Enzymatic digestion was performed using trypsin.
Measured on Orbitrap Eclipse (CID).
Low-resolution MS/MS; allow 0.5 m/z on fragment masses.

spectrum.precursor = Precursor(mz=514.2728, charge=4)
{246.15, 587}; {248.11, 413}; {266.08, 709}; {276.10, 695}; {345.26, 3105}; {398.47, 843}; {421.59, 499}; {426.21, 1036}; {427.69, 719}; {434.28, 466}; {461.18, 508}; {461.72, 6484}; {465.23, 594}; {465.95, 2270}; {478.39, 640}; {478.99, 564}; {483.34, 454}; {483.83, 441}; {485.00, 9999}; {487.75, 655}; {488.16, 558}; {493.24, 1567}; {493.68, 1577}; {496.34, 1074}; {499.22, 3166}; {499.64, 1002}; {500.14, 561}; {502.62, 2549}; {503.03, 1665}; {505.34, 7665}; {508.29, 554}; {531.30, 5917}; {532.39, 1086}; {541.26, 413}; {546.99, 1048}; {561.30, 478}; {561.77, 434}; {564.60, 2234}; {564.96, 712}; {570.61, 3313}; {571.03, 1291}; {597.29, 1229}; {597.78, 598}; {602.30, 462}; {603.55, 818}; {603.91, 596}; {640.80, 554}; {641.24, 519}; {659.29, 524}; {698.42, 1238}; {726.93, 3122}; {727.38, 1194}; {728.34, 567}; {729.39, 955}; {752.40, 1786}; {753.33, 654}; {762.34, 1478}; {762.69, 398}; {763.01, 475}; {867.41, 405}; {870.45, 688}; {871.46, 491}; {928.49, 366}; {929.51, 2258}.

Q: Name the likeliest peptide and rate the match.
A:
- (tmtpro)-EGRPHAGLASDGADAVAR (very strong, 99%)

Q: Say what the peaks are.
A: y_2 at 246.15, y_3 at 345.26, y_5 at 531.30, y_6 at 602.30, y_7 at 659.29, b_1 at 434.28, b_7(2+) at 505.34, b_9(2+) at 597.29, b_11(2+) at 698.42, b_12(2+) at 726.93, b_12(3+) at 485.00, b_13(2+) at 762.34, b_14(3+) at 546.99, b_15(3+) at 570.61, y_5 isotope at 532.39

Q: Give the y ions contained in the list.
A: y2, y3, y5, y6 and y7.

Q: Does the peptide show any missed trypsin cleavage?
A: Count: 0.

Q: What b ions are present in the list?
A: b1, b7, b9, b11, b12, b13, b14 and b15.

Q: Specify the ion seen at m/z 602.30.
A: Ion y_6 is the peak at m/z 602.30: the last 6 residues (ADAVAR), charge 1+.